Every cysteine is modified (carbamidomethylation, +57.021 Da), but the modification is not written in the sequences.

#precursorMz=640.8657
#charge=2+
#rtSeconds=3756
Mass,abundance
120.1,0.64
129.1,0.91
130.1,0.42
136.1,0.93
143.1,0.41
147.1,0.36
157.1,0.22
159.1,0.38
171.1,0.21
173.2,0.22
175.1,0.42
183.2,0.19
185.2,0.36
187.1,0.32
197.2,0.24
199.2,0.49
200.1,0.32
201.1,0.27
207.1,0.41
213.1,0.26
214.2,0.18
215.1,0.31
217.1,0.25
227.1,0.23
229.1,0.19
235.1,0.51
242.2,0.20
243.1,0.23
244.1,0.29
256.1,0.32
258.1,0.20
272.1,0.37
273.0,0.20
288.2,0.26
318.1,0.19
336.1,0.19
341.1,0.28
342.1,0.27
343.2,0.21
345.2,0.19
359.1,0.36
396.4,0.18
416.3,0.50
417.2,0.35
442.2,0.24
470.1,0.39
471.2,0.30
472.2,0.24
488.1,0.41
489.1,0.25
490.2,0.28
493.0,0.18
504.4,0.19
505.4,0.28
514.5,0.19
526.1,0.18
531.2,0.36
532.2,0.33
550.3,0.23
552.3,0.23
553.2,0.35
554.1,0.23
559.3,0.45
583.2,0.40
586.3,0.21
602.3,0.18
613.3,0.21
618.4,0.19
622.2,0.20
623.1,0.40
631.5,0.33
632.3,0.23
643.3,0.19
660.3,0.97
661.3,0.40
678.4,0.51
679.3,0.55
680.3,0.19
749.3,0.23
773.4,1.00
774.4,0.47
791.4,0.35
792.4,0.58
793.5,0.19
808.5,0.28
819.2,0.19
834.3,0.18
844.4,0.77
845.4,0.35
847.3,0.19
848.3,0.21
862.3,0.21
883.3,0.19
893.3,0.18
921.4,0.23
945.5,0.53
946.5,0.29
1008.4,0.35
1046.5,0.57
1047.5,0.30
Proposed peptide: YATTAITASILR
Match probability: 0.99
PTMs: none
Elemental formula: C57H97N15O18
Bonds covered: 9 of 11
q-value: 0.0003
Observed mass: 1279.717 Da
Order not fixed by the main ion series: Y1-A2, S9-I10
Marked peaks: {"175.1": "y1+", "288.2": "y2+", "488.1": "y4+", "559.3": "y5+", "660.3": "y6+", "773.4": "y7+", "844.4": "y8+", "945.5": "y9+", "1046.5": "y10+", "235.1": "b2+", "336.1": "b3+", "643.3": "y6-NH3+", "217.1": "b2-H2O+", "318.1": "b3-H2O+", "490.2": "b5-H2O+", "862.3": "b9-H2O+", "207.1": "a2+", "661.3": "y6+ isotope", "774.4": "y7+ isotope", "845.4": "y8+ isotope", "946.5": "y9+ isotope", "1047.5": "y10+ isotope"}

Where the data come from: Origin (species): Exaiptasia diaphana. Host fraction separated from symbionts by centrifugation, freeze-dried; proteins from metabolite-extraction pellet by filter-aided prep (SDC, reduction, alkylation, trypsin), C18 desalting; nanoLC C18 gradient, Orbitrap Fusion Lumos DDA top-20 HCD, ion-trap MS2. Conditions of this sample: material: host tissue fraction (symbionts removed). Cleaved with trypsin. Spectra were acquired by HCD fragmentation; the instrument was Orbitrap Fusion Lumos. Fragment tolerance: 0.5 m/z.